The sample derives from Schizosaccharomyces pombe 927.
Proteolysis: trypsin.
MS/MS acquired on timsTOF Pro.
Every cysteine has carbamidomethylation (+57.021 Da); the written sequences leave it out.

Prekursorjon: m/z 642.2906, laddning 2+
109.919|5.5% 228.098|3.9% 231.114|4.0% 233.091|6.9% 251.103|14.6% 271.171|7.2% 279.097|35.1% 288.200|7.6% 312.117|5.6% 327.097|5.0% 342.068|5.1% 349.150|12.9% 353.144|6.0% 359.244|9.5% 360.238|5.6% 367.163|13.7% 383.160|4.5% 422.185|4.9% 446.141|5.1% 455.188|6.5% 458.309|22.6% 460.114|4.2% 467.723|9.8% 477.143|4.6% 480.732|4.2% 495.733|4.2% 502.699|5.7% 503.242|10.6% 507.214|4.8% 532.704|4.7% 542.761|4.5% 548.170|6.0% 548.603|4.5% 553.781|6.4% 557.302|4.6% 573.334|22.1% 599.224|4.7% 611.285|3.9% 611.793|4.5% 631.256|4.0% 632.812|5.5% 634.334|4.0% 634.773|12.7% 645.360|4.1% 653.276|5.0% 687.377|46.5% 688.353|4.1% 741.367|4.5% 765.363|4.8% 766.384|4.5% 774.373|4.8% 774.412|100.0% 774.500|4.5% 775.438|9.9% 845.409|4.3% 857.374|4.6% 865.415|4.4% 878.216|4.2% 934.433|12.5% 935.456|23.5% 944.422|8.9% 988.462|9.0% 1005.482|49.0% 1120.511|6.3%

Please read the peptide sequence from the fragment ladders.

The precursor sits at m/z 642.2906 with charge 2+, so the neutral mass is 1282.567 Da.

y series, reading in from the C-terminus, initial value water plus a proton (19.018):
y2 288.200: +269.182 = perhaps L/I + R (order unknown)
y3 359.244: +71.044 = A
y4 458.309: +99.065 = V
y5 573.334: +115.025 = D
y6 687.377: +114.043 = N
y7 774.412: +87.035 = S
y8 934.433: +160.021 = C(+57.02)
y9 1005.482: +71.049 = A
y10 1120.511: +115.029 = D
What remains between the final y ion and the whole peptide (MH+)? 163.06 = Y

Combined: YDACSNDVA[269.182]. These steps give only the mass of each gap.

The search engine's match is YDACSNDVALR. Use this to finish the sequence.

- LR: calculated 269.185, observed 269.182
Total: 1282.561 Da calculated, 1282.567 Da from the precursor.

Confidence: almost certain
Interpreted peaks: 288.200: y2, 359.244: y3, 458.309: y4, 573.334: y5, 687.377: y6, 774.412: y7, 934.433: y8, 467.723: y8^2, 1005.482: y9, 503.242: y9^2, 1120.511: y10, 279.097: b2, 988.462: y9-NH3, 251.103: a2